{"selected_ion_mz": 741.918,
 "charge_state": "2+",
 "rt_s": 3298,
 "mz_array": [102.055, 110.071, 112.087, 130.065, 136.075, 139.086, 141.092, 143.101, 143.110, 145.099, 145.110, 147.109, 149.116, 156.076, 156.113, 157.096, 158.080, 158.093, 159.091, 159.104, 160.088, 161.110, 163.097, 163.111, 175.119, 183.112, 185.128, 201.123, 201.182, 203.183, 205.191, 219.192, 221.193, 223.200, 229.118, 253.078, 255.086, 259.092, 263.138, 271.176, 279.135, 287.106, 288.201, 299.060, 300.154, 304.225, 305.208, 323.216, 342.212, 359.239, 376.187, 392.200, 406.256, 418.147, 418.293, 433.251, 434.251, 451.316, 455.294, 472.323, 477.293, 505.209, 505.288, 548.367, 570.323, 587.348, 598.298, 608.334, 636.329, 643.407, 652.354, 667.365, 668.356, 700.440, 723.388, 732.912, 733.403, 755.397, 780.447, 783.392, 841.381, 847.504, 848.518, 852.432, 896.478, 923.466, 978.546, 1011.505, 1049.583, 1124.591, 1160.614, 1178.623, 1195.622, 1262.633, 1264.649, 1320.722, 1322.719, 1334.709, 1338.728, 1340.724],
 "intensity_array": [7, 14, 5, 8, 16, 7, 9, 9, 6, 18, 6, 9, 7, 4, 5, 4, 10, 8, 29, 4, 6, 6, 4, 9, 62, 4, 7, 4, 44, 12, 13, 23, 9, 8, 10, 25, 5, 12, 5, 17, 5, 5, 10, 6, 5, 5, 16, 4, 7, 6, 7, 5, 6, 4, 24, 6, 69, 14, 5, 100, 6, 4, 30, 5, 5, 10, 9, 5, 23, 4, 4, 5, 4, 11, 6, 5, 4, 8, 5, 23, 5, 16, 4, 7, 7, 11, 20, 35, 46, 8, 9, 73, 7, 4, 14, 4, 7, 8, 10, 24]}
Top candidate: (itraq8)-EAMFIDLALR
Match confidence: 99%
Mods: an iTRAQ 8-plex tag on the N-terminus; Cleavages seen: 9 of 9
Peak annotations: 175.119 (y1 +R) | 288.201 (y2 +L) | 359.239 (y3 +A) | 472.323 (y4 +L) | 587.348 (y5 +D) | 700.440 (y6 +I) | 847.504 (y7 +F) | 978.546 (y8 +M) | 1049.583 (y9 +A) | 434.251 (b1 +(itraq8)-E) | 505.288 (b2 +A) | 636.329 (b3 +M) | 783.392 (b4 +F) | 896.478 (b5 +I) | 1011.505 (b6 +D) | 1124.591 (b7 +L) | 1195.622 (b8 +A) | 158.093 (y1-NH3) | 271.176 (y2-NH3) | 342.212 (y3-NH3) | 455.294 (y4-NH3) | 570.323 (y5-NH3) | 406.256 (a1) | 477.293 (a2) | 608.334 (a3) | 755.397 (a4) | 732.912 (parent-H2O 2+) | 733.403 (parent-NH3 2+) | 185.128 (int. LA) | 201.123 (int. ID-CO) | 229.118 (int. ID) | 300.154 (int. DLA) | 376.187 (int. FID) | 392.200 (int. MFI) | 102.055 (E immonium) | 112.087 (R-NH3 immonium) | 305.208 (whole tag)

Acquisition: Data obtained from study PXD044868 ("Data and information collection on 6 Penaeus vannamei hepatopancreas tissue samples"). Organism(s): Penaeus vannamei. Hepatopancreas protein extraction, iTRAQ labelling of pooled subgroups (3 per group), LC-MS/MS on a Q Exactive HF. The sample: material: hepatopancreas; treatment: white spot syndrome virus infection; time: 12 h post infection. Enzyme used for proteolysis: trypsin. Spectrometer: Q Exactive HF.